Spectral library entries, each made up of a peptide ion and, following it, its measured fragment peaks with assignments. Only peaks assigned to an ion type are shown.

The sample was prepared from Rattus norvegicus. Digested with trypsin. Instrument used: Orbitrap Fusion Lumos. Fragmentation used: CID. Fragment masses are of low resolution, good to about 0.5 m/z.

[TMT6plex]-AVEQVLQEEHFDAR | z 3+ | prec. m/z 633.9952
246.20 20 y2; 400.25 2 b2; 508.17 5 y4; 529.23 2 b3; 572.72 3 y9^2+
645.43 5 y5; 657.48 13 b4; 696.85 4 b10^2+; 756.39 14 b5; 774.35 4 y6
828.04 100 b12^2+; 863.43 4 b13^2+; 869.51 6 b6; 903.37 5 y7; 997.54 2 b7
1031.45 5 y8; 1255.79 3 b9
Certainty: 99%

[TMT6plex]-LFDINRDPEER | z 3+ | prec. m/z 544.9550
175.16 6 y1; 304.20 34 y2; 495.03 21 b6^2+; 514.73 54 y8^2+; 530.21 73 y4
531.17 16 y4 M+1; 539.03 15 prec-H2O^3+; 552.32 41 b7^2+; 605.36 62 b3; 606.42 10 b3 M+1
645.35 18 y5; 646.31 18 y10^2+; 665.51 100 b9^2+; 729.84 24 b10^2+
Certainty: 99%